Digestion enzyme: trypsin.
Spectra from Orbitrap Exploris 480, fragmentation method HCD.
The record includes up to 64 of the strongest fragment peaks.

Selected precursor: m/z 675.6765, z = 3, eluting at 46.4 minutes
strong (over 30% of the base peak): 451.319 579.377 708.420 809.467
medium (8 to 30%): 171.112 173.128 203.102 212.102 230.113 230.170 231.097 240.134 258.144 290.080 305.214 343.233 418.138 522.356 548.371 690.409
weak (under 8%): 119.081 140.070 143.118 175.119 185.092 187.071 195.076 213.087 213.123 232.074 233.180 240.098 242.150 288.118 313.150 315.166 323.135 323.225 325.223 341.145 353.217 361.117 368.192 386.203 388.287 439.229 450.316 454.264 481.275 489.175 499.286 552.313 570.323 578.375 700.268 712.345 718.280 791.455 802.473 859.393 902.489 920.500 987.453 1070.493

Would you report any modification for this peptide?
Yes - carbamidomethylation on C8 and a TMTpro tag on K17.

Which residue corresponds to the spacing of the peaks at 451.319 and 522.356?
Measured gap 71.037 versus residue mass 71.037: a match to alanine (A).

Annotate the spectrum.
143.12 → a2+
171.11 → b2+
187.07 → EG internal
203.10 → TE-CO internal
212.10 → QT-H2O internal
213.09 → TE-H2O internal
230.11 → QT internal
231.10 → TE internal
232.07 → AC[+57.0215] internal
240.13 → b3-H2O+
242.15 → LGA internal
258.14 → b3+
288.12 → TEG internal
290.08 → C[+57.0215]E internal
305.21 → tag ion
315.17 → GSLG internal
353.22 → b4-H2O+
361.12 → AC[+57.0215]E internal
418.14 → C[+57.0215]EQ internal
451.32 → y1+
481.28 → b6-H2O+
489.18 → AC[+57.0215]EQ internal
499.29 → b6+
522.36 → y2+
552.31 → b7-H2O+
570.32 → b7+
579.38 → y3+
690.41 → y4-H2O+
708.42 → y4+
712.35 → b8-H2O+
791.46 → y5-H2O+
809.47 → y5+
859.39 → b9+
920.50 → y6-NH3+
987.45 → b10+
1070.49 → b11-H2O+

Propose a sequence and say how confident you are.
LGSLGAAC[+57.0215]EQTQTEGAK[+304.2071] (confidence 99%)

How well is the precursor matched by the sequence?
m/z (calc) = 675.6796; error = -4.6 ppm.